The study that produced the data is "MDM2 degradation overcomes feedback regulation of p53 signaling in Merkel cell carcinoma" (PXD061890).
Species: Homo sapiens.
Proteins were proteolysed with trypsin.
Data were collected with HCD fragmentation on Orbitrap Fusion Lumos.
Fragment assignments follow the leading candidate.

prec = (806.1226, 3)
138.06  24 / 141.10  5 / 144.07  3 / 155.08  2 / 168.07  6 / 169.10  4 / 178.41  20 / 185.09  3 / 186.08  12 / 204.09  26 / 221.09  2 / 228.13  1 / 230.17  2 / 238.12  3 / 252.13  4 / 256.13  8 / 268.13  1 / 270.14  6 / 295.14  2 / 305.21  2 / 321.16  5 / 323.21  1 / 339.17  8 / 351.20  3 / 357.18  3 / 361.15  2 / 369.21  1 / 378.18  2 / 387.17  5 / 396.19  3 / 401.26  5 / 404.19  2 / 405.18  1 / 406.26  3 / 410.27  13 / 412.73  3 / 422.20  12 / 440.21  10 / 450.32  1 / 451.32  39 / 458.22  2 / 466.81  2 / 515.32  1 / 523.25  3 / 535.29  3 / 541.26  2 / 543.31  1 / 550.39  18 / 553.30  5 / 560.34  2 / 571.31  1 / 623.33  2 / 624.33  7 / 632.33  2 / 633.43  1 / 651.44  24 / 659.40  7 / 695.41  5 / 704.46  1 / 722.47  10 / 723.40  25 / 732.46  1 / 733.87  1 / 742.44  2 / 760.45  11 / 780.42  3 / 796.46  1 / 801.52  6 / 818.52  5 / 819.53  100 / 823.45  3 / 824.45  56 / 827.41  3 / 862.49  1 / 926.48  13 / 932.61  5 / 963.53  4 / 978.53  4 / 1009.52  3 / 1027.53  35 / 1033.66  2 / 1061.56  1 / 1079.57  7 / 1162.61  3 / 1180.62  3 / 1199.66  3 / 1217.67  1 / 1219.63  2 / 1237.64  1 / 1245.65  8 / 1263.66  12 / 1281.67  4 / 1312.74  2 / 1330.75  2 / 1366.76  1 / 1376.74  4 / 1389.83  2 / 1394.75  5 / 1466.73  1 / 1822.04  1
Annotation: nothing assigned
Likeliest peptide: no peptide assigned
Neutral mass: 2415.346 Da